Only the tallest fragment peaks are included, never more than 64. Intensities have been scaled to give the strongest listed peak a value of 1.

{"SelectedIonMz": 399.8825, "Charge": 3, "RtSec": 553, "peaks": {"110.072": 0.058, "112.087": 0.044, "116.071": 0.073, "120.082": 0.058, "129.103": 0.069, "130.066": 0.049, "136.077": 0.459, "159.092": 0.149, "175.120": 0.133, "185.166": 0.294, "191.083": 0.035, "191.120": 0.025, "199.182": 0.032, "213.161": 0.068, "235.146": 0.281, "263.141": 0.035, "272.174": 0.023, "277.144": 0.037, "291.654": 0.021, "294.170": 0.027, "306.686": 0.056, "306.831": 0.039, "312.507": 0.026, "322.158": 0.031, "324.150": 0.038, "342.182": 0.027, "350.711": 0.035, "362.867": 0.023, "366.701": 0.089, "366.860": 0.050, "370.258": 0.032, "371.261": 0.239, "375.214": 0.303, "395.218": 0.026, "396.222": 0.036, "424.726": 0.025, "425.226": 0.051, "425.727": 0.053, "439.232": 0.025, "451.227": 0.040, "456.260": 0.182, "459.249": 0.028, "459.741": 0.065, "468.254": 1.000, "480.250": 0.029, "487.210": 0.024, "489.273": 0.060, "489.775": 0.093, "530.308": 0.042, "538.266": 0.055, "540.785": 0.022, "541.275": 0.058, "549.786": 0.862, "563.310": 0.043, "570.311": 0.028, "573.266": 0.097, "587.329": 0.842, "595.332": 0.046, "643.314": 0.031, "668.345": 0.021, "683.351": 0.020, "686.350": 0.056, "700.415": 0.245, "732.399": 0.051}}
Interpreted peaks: 175.120 y(1) +R; 456.260 y(4) +PPS; 306.686 y(5)^2 +R; 375.214 y(6)^2 +H; 468.254 y(7)^2 +W; 312.507 y(7)^3; 549.786 y(8)^2 +Y; 366.860 y(8)^3; 263.141 b(2) +VY; 342.182 y(3)-17; 439.232 y(4)-17; 595.332 y(5)-17; 732.399 y(6)-17; 366.701 y(6)-17^2; 459.249 y(7)-18^2; 540.785 y(8)-18^2; 541.275 y(8)-17^2; 459.741 b(7)-18^2; 235.146 a(2); 294.170 HR internal; 324.150 WH internal; 480.250 WHR internal; 487.210 YWH internal; 643.314 YWHR internal; 110.072 Imm-H; 112.087 Imm-R-17; 136.077 Imm-Y; 159.092 Imm-W
ID: VYWHRPPSR (99%)
Calculated monoisotopic mass: 1196.6203 Da; Mass error: +4.5 ppm; Cleavages seen: 6 of 8; Protein's organism: Acididesulfobacillus acetoxydans; Order taken from the database: P6-S8

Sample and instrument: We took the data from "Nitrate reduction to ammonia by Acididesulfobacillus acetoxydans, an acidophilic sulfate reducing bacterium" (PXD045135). Organism of origin: Acididesulfobacillus acetoxydans. Experimental condition: strain: DSM 29876; material: cells; medium: anoxic basal medium with glycerol and yeast extract; time: mid-exponential phase; treatment: nitrate as electron acceptor (20 mM nitrate). The sample was digested using trypsin. MS/MS on Orbitrap Exploris 480, fragmentation by HCD.